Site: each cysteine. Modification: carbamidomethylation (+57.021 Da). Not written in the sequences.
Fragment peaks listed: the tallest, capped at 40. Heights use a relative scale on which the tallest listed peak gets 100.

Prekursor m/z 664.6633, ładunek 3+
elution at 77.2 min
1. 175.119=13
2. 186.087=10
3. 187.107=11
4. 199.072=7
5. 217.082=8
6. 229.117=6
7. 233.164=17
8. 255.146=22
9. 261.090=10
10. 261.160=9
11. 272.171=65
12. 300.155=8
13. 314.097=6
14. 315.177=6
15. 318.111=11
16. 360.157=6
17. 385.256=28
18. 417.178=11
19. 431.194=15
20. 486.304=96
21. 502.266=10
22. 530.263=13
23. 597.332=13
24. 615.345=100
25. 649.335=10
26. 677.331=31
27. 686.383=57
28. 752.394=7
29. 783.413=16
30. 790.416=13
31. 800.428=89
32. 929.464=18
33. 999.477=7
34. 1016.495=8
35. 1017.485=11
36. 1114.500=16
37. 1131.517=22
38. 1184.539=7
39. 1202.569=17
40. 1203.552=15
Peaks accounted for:
175.119: y1
186.087: internal NA
199.072: internal SE-H2O
217.082: internal SE
229.117: internal EV
233.164: internal FL-CO
255.146: y2-NH3
261.090: internal ME
261.160: internal FL
272.171: y2
300.155: internal LAD
318.111: internal GME
360.157: internal MEV
385.256: y3
417.178: internal GMEV
431.194: b4
486.304: y4
502.266: a5
530.263: b5
597.332: y5-H2O
615.345: y5
649.335: a6
677.331: b6
686.383: y6
790.416: b7
800.428: y7
929.464: y8
999.477: y9-NH3
1016.495: y9
1114.500: y10-NH3
1131.517: y10
1202.569: y11
Interpretation: LGMEVFLADSENAETLPR (0.99)
Modified residues: none | Backbone bonds with an ion: 14 of 17 | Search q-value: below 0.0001 | Order taken from the database: L1-E4

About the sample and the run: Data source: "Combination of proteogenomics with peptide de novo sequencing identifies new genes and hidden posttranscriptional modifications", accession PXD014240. The sample under study is from Sordaria macrospora. Sample conditions: strain: R19027 (wild type); genotype: wild type; genome: PRJNA391581; material: mycelium; time: 7 days; medium: BMM liquid medium; method: trypsin digestion, pH 8. Peptides were produced with trypsin as the protease.